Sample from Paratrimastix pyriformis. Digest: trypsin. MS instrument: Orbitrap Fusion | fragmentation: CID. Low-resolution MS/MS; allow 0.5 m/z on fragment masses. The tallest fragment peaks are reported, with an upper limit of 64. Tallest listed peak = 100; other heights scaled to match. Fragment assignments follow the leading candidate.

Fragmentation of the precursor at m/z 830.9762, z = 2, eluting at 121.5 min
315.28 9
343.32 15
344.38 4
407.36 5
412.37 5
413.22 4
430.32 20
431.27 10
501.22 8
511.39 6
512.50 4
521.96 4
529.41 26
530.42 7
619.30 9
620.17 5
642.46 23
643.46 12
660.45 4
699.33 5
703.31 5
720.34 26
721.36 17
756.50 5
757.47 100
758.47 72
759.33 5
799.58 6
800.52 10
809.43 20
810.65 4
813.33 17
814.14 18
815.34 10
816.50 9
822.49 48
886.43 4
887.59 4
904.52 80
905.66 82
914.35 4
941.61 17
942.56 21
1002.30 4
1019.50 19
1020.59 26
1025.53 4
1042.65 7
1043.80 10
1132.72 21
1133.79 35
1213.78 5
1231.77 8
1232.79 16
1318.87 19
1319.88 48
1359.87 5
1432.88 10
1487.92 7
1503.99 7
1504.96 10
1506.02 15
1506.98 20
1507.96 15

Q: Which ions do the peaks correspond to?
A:
ion	m/z
y3	431.27
y5	619.30
y6	720.34
y8	904.52
y9	1019.50
y10	1132.72
y11	1231.77
y12	1318.87
b1	343.32
b2	430.32
b3	529.41
b4	642.46
b5	757.47
b7	941.61
b8	1042.65
y6-NH3	703.31
y8-H2O	886.43
b2-H2O	412.37
b3-H2O	511.39
a1	315.28
a6	800.52
b3 13C	530.42
b4 13C	643.46

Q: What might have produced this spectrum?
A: [TMT6plex]-LSVLDAITSTQQR
Certainty: secure

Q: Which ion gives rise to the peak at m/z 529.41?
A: That peak, m/z 529.41, is b3: the first 3 residues (LSV), charge 1+.

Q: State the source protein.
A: Eukaryotic peptide chain release factor subunit 1 (PAPYR_376, A0ABQ8UVJ1), residues 93 to 105.

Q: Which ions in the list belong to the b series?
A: b1, b2, b3, b4, b5, b7 and b8.

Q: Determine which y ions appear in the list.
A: y3, y5, y6, y8, y9, y10, y11 and y12.